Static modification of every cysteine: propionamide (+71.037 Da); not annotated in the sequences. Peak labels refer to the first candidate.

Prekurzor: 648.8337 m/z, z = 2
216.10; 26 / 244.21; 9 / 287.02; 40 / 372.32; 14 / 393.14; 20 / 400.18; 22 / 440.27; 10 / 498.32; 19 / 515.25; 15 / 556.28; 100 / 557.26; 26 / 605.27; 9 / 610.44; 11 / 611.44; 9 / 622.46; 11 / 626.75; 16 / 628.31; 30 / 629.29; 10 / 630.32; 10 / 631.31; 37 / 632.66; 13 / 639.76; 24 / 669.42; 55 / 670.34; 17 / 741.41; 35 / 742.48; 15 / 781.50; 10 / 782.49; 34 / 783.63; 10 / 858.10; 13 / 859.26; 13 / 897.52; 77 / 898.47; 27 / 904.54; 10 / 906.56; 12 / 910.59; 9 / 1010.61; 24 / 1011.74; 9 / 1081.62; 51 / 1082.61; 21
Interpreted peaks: 216.10 [b2]; 287.02 [b3]; 372.32 [a4]; 393.14 [y2]; 400.18 [b4]; 498.32 [b5-NH3]; 515.25 [b5]; 556.28 [y3]; 557.26 [y3 iso1]; 605.27 [y9 2+]; 610.44 [b6-H2O]; 628.31 [b6]; 629.29 [b6 iso1]; 639.76 [precursor-H2O 2+]; 669.42 [y4]; 670.34 [y4 iso1]; 741.41 [b7]; 742.48 [b7 iso1]; 782.49 [y5]; 783.63 [y5 iso1]; 897.52 [y6]; 898.47 [y6 iso1]; 904.54 [b8]; 1010.61 [y7]; 1011.74 [y7 iso1]; 1081.62 [y8]; 1082.61 [y8 iso1]
Sequence: SQAIDLLYW[+31.9898]R, good
Chemical formula: C59H89N15O18; Monoisotopic mass: 1295.6510 Da; Explained intensity: 81%; Protein: Isoform RTN1-C of Reticulon-1 (RTN1, Q16799-3); Organism: Homo sapiens; Measured neutral mass: 1295.653 Da; Stretches of unproven order: W9-R10

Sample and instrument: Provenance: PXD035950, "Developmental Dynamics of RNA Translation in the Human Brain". Biological source: Homo sapiens. Conditions of this sample: material: neurons. The protease here was trypsin. The fragmentation method was CID, and the measurements were made on LTQ Orbitrap Velos. Expect fragment mass errors of up to 0.5 m/z.